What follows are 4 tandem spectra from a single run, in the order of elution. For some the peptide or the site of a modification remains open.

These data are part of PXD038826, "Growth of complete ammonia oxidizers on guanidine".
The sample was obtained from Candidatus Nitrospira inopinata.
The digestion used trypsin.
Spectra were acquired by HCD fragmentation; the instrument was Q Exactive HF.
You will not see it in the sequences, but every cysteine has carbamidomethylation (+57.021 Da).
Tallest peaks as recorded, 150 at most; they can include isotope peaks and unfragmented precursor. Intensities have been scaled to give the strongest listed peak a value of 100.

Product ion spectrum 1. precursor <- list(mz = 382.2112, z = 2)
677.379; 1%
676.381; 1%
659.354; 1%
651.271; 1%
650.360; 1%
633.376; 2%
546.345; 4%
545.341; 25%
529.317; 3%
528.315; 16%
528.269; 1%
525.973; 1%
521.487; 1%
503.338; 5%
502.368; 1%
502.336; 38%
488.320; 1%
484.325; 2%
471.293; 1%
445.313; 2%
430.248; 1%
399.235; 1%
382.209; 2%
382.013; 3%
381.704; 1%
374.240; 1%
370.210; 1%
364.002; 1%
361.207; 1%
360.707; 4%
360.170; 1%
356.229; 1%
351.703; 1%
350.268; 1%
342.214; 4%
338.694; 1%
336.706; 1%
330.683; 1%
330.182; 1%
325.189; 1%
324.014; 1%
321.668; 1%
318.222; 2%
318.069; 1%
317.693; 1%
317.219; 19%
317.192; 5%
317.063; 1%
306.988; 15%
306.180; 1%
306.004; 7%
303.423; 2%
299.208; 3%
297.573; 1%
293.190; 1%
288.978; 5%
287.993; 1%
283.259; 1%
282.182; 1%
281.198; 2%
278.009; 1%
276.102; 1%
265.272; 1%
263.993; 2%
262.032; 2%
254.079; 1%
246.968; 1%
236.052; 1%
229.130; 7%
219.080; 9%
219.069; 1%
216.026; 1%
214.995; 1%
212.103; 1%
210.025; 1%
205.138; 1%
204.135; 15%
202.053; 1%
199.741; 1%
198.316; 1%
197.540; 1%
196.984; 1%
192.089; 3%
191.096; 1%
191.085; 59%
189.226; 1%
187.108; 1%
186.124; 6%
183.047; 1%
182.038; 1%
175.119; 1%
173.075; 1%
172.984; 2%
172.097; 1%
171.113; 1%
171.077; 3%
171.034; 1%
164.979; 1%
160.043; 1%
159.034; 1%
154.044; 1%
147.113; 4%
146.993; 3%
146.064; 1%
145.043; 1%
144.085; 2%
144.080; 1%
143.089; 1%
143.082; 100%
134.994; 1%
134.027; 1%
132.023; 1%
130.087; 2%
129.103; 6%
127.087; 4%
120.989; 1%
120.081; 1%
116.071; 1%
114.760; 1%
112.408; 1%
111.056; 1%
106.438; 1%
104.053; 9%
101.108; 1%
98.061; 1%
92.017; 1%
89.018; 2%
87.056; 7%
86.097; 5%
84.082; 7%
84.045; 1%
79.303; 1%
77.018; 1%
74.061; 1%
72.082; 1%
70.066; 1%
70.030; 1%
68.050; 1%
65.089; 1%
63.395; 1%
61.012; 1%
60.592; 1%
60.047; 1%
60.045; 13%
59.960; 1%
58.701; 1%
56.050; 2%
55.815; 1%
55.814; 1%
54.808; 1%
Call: SMGK(carb)LGK
ID confidence: medium, 70%
Runners-up: (carb)-SMGKLGK, very low, 20%
The doubt is over which residue is modified.
Assigned peaks (best match): 147.113 is y1 | 204.135 is y2 | 317.219 is y3 | 488.320 is y4 | 545.341 is y5 | 676.381 is y6 | 338.694 is y6++ | 219.080 is b2 | 276.102 is b3 | 129.103 is y1-H2O | 130.087 is y1-NH3 | 186.124 is y2-H2O | 187.108 is y2-NH3 | 299.208 is y3-H2O | 471.293 is y4-NH3 | 528.315 is y5-NH3 | 659.354 is y6-NH3 | 330.182 is y6-NH3++ | 60.045 is a1 | 191.085 is a2 | 382.209 is prec++ | 171.113 is int. LG | 229.130 is int. GK(carb) | 342.214 is int. GK(carb)L | 360.170 is int. MGK(carb) | 399.235 is int. GK(carb)LG | 84.082 is Imm-K-NH3 | 86.097 is Imm-L/I | 101.108 is Imm-K | 104.053 is Imm-M | 192.089 is a2 M+1 | 205.138 is y2 M+1 | 318.222 is y3 M+1 | 330.683 is y6-NH3++ M+1 | 529.317 is y5-NH3 M+1 | 546.345 is y5 M+1 | 677.379 is y6 M+1

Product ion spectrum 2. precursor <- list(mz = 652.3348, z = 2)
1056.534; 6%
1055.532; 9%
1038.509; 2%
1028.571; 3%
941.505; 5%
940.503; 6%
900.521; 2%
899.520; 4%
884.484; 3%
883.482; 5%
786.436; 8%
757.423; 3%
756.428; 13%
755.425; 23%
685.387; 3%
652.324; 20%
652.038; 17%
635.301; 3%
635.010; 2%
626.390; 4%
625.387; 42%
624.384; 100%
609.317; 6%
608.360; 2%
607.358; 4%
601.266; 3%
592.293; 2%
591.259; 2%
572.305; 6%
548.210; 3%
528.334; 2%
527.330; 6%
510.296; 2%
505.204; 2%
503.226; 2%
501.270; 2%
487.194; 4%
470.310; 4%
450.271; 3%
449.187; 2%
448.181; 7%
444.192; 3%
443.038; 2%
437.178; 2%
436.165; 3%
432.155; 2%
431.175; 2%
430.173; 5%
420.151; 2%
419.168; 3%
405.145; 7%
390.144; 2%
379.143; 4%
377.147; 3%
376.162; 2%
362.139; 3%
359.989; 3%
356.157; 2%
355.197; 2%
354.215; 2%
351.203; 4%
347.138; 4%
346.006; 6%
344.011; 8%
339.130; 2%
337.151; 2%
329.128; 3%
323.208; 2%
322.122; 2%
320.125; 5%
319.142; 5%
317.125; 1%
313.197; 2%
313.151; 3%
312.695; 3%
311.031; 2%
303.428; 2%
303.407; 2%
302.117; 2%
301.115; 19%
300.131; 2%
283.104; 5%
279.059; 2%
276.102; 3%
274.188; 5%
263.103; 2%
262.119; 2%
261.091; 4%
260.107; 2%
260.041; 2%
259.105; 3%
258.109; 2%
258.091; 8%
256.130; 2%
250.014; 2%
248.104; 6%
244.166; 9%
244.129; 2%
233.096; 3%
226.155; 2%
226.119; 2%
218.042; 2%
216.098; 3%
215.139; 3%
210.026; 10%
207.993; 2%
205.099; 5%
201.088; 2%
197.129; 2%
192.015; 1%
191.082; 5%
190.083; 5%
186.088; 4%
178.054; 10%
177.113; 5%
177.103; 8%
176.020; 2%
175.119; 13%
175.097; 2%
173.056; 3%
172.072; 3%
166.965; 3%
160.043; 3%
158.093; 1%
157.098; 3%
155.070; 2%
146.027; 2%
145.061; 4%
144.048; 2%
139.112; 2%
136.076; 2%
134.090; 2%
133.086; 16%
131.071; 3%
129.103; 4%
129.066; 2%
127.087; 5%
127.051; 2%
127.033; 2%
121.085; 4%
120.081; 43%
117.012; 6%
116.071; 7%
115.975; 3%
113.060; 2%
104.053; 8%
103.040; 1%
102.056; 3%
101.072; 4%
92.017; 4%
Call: (carb)-TMELTIAEQPK
ID confidence: low, 40%
Assigned peaks: 244.166 is y2 | 501.270 is y4 | 572.305 is y5 | 685.387 is y6 | 786.436 is y7 | 899.520 is y8 | 1028.571 is y9 | 145.061 is b1 | 276.102 is b2 | 405.145 is b3 | 129.103 is y1-H2O | 226.155 is y2-H2O | 354.215 is y3-H2O | 355.197 is y3-NH3 | 258.091 is b2-H2O | 601.266 is b5-H2O | 248.104 is a2 | 377.147 is a3 | 101.072 is Imm-Q | 102.056 is Imm-E | 104.053 is Imm-M | 900.521 is y8 M+1

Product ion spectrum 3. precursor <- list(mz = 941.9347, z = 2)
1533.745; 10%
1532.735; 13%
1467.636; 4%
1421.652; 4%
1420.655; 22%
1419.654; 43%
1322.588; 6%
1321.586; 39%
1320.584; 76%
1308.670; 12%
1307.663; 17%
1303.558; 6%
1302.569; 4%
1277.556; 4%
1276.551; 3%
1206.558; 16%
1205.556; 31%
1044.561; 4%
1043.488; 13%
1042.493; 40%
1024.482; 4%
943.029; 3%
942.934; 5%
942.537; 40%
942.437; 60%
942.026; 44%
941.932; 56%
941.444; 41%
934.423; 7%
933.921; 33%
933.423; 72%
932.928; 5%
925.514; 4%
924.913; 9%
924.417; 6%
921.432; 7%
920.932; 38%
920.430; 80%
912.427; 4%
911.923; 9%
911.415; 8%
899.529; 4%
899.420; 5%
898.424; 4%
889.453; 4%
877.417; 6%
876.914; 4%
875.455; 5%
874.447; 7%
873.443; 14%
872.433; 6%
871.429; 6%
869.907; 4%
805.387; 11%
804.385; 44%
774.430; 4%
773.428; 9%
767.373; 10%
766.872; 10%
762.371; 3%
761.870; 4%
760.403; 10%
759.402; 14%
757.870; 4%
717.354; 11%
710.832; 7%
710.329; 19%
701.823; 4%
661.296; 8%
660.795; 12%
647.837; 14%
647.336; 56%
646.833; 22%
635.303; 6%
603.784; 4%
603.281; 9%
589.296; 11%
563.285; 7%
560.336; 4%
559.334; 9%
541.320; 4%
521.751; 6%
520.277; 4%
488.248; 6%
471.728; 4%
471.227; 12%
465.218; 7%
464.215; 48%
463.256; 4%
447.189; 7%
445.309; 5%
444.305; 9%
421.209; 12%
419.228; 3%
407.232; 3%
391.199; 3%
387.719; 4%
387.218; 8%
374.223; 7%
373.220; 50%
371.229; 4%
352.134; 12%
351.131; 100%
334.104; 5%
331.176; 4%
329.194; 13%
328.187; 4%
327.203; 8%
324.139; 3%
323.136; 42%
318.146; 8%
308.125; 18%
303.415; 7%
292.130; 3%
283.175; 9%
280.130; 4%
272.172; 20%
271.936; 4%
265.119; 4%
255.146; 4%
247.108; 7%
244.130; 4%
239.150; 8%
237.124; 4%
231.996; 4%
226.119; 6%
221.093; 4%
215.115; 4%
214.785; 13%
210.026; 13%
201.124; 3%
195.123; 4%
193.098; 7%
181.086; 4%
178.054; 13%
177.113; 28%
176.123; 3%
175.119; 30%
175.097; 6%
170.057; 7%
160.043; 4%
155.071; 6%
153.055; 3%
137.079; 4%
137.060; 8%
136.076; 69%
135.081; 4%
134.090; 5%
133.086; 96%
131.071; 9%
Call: (carb)-SGYLVDYTHSQTDTPR
ID confidence: fairly high, 85%
Assigned peaks: 175.119 is y1 | 272.172 is y2 | 373.220 is y3 | 488.248 is y4 | 589.296 is y5 | 717.354 is y6 | 804.385 is y7 | 471.227 is y8++ | 1042.493 is y9 | 521.751 is y9++ | 1205.556 is y10 | 603.281 is y10++ | 1320.584 is y11 | 660.795 is y11++ | 1419.654 is y12 | 710.329 is y12++ | 1532.735 is y13 | 766.872 is y13++ | 876.914 is y15++ | 351.131 is b3 | 464.215 is b4 | 563.285 is b5 | 255.146 is y2-NH3 | 1024.482 is y9-H2O | 1302.569 is y11-H2O | 1303.558 is y11-NH3 | 701.823 is y12-NH3++ | 757.870 is y13-H2O++ | 170.057 is b2-H2O | 924.417 is b8-H2O | 1276.551 is b11-H2O | 1277.556 is b11-NH3 | 323.136 is a3 | 932.928 is prec-H2O++ | 933.423 is prec-NH3++ | 941.932 is prec++ | 193.098 is int. GY-CO | 221.093 is int. GY | 237.124 is int. YT-CO | 247.108 is int. YT-H2O | 265.119 is int. YT | 328.187 is int. LVD | 136.076 is Imm-Y | 137.079 is Imm-Y M+1 | 176.123 is y1 M+1 | 324.139 is a3 M+1 | 352.134 is b3 M+1 | 374.223 is y3 M+1 | 465.218 is b4 M+1 | 471.728 is y8++ M+1 | 603.784 is y10++ M+1 | 661.296 is y11++ M+1 | 710.832 is y12++ M+1 | 767.373 is y13++ M+1 | 805.387 is y7 M+1 | 877.417 is y15++ M+1 | 933.921 is prec-NH3++ M+1 | 934.423 is prec-NH3++ M+2 | 942.437 is prec++ M+1 | 942.934 is prec++ M+2 | 1043.488 is y9 M+1 | 1206.558 is y10 M+1 | 1321.586 is y11 M+1 | 1322.588 is y11 M+2 | 1420.655 is y12 M+1 | 1421.652 is y12 M+2 | 1533.745 is y13 M+1

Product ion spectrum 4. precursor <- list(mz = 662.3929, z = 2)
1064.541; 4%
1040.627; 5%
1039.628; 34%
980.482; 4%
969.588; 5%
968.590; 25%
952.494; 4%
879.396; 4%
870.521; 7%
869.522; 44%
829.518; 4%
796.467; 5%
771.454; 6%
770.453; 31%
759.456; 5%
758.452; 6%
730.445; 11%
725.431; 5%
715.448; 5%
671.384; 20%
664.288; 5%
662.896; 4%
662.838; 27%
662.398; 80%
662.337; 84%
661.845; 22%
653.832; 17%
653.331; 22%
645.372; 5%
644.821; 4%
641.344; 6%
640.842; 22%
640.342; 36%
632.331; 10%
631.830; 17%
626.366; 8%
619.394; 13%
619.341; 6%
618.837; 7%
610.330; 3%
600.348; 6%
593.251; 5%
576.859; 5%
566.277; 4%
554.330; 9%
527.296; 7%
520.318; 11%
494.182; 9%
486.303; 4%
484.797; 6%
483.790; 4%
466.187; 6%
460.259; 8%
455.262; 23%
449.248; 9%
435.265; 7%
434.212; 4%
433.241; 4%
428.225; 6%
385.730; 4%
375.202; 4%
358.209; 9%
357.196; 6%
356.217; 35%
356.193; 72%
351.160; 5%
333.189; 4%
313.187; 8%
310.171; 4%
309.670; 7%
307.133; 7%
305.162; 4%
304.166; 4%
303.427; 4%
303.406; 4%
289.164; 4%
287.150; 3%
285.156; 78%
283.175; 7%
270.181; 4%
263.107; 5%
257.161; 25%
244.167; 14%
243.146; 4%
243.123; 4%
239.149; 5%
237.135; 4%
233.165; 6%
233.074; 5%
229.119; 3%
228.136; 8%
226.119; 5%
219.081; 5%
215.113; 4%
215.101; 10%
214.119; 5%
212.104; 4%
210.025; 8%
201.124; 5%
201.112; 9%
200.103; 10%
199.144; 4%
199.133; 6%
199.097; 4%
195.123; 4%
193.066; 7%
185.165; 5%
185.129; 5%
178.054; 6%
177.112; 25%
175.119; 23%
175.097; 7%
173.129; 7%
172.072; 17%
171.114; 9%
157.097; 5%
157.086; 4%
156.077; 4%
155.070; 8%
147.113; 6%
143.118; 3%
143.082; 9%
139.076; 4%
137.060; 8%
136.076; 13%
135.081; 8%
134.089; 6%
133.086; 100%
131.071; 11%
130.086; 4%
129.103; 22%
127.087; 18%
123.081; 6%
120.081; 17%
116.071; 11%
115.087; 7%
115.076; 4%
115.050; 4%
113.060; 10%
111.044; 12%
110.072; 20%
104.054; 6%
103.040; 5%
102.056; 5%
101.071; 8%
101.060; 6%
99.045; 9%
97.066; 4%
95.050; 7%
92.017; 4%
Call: (carb)-GAIAVVVANKNPK
ID confidence: medium, 80%
Assigned peaks: 147.113 is y1 | 244.167 is y2 | 358.209 is y3 | 486.303 is y4 | 600.348 is y5 | 671.384 is y6 | 770.453 is y7 | 385.730 is y7++ | 869.522 is y8 | 435.265 is y8++ | 968.590 is y9 | 484.797 is y9++ | 1039.628 is y10 | 520.318 is y10++ | 576.859 is y11++ | 172.072 is b2 | 285.156 is b3 | 356.193 is b4 | 455.262 is b5 | 554.330 is b6 | 483.790 is b10++ | 129.103 is y1-H2O | 130.086 is y1-NH3 | 257.161 is a3 | 270.181 is int. AVV | 428.225 is int. ANKN | 357.196 is b4 M+1 | 771.454 is y7 M+1 | 870.521 is y8 M+1 | 969.588 is y9 M+1 | 1040.627 is y10 M+1